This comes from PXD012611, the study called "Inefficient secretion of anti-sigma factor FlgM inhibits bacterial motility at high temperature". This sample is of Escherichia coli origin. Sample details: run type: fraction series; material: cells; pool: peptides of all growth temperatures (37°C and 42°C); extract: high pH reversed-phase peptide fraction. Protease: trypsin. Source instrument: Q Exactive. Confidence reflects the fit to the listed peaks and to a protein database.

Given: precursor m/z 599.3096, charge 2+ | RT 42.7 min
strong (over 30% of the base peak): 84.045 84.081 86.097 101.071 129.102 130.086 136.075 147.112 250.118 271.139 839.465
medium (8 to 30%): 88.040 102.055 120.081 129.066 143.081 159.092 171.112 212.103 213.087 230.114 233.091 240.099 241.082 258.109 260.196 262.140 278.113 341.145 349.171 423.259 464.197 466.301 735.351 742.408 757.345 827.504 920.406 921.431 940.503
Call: QETPTAFYIK (prob. 99%)
Molecular formula: C56H84N12O17
Theoretical neutral mass: 1196.6077 Da
Precursor mass error: -2.6 ppm
Intensity explained: 66%
Assignments:
147.112  y1
260.196  y2
423.259  y3
742.408  y6
839.465  y7
940.503  y8
258.109  b2
129.102  y1-H2O
130.086  y1-NH3
240.099  b2-H2O
241.082  b2-NH3
341.145  b3-H2O
757.345  b7-H2O
920.406  b8-H2O
101.071  a1
230.114  a2
84.045  E-H2O immonium
84.081  K-NH3 immonium
86.097  L/I immonium
102.055  E immonium
120.081  F immonium
136.075  Y immonium